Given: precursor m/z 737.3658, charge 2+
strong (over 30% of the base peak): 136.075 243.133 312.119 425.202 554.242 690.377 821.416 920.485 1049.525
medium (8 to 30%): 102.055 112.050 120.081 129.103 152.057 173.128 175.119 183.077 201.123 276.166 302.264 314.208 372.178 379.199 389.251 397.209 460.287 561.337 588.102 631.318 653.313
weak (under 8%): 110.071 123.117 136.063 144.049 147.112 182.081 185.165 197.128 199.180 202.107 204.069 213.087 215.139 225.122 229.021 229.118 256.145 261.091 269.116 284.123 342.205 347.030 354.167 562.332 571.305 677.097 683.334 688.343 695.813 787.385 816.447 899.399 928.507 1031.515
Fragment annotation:
175.119,y1
276.166,y2
389.251,y3
460.287,y4
561.337,y5
690.377,y6
821.416,y7
920.485,y8
1049.525,y9
183.077,b2
312.119,b3
425.202,b4
554.242,b5
653.313,b6
1031.515,y9-H2O
284.123,a3
397.209,a4
197.128,int. LT-H2O
201.123,int. EV-CO
215.139,int. LT
225.122,int. EL-H2O
229.118,int. EV
243.133,int. EL
261.091,int. ME
354.167,int. ELE-H2O
372.178,int. ELE
102.055,Imm-E
Suggested sequence: (-17.03)-QAELEVMETALTR
Assignment confidence: 99%
Chemical formula: C62H104N16O23S
Theoretical neutral mass: 1472.7181 Da
Mass error: -0.7 ppm
Intensity explained: 67%
Backbone bonds with an ion: 11 of 12
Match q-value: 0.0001
Organism: Ectocarpus siliculosus
Observed mass: 1472.717 Da

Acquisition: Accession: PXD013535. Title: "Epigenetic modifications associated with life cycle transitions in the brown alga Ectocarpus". The sample originates from Ectocarpus siliculosus. Sample conditions: strain: Ec32; material: histones from isolated nuclei; extract: acid-extracted histones, SDS-PAGE gel band, protease digest. Proteolytic enzyme: trypsin. MS instrument: Q Exactive HF-X | fragmentation: HCD.